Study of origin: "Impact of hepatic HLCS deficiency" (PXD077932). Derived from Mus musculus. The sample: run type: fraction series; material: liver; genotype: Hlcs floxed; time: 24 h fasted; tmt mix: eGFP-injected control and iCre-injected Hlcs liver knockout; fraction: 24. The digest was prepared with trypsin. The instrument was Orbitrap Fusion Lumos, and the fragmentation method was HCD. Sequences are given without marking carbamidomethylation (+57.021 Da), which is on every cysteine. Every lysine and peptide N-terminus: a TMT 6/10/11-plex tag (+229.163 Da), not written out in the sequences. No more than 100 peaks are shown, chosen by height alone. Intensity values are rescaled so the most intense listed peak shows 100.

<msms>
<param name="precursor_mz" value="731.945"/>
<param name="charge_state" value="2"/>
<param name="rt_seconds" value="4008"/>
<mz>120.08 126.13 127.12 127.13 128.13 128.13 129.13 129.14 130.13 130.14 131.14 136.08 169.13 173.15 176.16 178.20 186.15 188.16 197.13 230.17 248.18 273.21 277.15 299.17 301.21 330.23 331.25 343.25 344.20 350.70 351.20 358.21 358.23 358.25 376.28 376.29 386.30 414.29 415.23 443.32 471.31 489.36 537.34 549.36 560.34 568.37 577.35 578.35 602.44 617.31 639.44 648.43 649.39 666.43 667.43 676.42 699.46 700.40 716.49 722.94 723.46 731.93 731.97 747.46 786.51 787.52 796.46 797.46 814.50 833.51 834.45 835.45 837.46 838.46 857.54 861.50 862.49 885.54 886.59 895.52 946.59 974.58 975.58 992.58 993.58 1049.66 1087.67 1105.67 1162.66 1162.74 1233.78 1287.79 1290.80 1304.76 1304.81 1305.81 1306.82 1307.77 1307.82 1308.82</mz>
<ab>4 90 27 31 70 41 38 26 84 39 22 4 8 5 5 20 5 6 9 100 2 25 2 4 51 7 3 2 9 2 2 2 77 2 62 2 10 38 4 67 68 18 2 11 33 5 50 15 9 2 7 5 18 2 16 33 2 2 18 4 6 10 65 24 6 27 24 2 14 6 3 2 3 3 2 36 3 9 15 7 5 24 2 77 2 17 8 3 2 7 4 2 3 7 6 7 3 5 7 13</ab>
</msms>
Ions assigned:
- 230.17: whole tag
- 126.13: tag reporter
- 130.13: tag reporter
- 358.23: b2+
- 992.58: y6+
- 128.13: tag reporter
- 471.31: b3+
- 443.32: a3+
- 376.28: y1+
- 301.21: b1+
- 128.13: tag reporter
- 130.14: tag reporter
- 129.13: tag reporter
- 560.34: y2-H2O+
- 127.13: tag reporter
- 127.12: tag reporter
- 129.14: tag reporter
- 273.21: a1+
- 796.46: y4+
- 131.14: tag reporter
- 649.39: y3+
- 667.43: b5+
- 578.35: y2+
- 814.50: b6+
- 197.13: PV internal
- 885.54: b7+
- 344.20: PVF internal
- 169.13: PV-CO internal
- 330.23: a2+
- 895.52: y5+
- 639.44: a5+
- 786.51: a6+
- 568.37: b4+
- 415.23: PVFA internal
- 120.08: Imm-F
- 722.94: parent-H2O++
- 1105.67: y7+
- 993.58: y6+ isotope
- 797.46: y4+ isotope
- 857.54: a7+
- 617.31: PVFAW[+15.9949] internal
Possible peptides:
1) AGIPVFAW[+15.9949]K (strong, 90%)
Molecular formula: C66[13C]8H113N13[15N]2O15 | Calculated mass: 1461.8750 Da | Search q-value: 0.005 | Measured neutral mass: 1461.875 Da